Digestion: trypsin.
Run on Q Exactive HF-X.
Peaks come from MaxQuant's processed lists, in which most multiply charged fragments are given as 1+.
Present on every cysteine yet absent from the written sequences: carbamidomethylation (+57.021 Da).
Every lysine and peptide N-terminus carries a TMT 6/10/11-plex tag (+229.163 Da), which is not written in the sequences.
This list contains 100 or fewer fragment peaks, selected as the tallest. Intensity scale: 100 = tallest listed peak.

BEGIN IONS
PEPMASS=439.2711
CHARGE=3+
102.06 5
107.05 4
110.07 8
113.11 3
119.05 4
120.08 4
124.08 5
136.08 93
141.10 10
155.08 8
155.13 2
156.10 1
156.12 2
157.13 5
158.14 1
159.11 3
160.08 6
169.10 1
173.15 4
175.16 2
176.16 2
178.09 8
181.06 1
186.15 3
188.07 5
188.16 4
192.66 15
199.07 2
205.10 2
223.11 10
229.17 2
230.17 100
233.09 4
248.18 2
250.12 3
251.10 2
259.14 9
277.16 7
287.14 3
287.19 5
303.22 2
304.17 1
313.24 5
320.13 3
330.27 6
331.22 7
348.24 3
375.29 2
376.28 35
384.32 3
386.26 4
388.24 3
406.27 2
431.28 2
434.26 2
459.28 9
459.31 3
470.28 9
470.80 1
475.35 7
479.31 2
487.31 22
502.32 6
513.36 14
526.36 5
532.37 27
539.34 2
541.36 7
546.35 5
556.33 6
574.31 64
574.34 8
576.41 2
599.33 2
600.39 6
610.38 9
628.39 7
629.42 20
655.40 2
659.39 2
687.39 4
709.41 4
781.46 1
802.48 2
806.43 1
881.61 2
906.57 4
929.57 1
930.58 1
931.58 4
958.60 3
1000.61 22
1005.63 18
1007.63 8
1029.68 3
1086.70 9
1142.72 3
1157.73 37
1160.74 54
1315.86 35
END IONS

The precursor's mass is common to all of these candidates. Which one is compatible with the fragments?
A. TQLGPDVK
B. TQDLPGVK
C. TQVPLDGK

Option: B; peptide: TQDLPGVK. Matches among the b and y ions: 4 for A, 8 for B and 4 for C.

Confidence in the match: 0.99
Annotated peaks: y1 (376.28), y2 (475.35), y3 (532.37), y4 (629.42), b1 (331.22), b2 (459.28), b3 (574.31), b4 (687.39), a1 (303.22), a2 (431.28), a4 (659.39), intact tag (230.17)